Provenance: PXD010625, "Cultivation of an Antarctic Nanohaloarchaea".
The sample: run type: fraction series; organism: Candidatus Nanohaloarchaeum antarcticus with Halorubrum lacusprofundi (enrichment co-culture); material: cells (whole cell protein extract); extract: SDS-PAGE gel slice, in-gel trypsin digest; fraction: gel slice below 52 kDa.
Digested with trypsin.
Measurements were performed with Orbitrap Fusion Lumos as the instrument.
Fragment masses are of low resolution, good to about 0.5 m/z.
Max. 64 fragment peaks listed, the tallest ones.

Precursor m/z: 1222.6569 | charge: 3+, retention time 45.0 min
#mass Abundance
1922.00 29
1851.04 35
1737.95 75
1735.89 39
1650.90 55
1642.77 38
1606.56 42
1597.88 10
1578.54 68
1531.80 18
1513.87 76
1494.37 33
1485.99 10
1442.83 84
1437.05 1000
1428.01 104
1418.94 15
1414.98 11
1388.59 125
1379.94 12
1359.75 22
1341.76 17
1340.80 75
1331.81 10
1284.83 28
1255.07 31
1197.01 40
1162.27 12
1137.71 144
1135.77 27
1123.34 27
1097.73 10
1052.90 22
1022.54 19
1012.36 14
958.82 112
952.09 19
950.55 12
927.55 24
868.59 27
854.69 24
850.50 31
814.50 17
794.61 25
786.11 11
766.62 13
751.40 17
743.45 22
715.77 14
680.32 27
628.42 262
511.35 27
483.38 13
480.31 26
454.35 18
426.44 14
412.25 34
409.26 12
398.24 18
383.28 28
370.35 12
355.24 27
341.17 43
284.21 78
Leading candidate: GLIVAGPADPPGLDAEAVTALSHATGFPILADPLSGVR, 99%
Calculated monoisotopic mass: 3664.9465 Da | Precursor error: +0.7 ppm | Matched intensity: 70% | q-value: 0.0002
Assignments: y29++ (1437.05), y6+ (628.42), y11+ (1137.71), y28++ (1388.59), y29-H2O++ (1428.01), y14+ (1442.83), b3+ (284.21), y15+ (1513.87), y17+ (1737.95), y32++ (1578.54), y16+ (1650.90), y18+ (1851.04), y30++ (1494.37), y19+ (1922.00), y12+ (1284.83), b4+ (383.28), b6+ (511.35), a4+ (355.24), b9+ (794.61), y9+ (927.55), y7+ (743.45), b5+ (454.35), y8+ (814.50)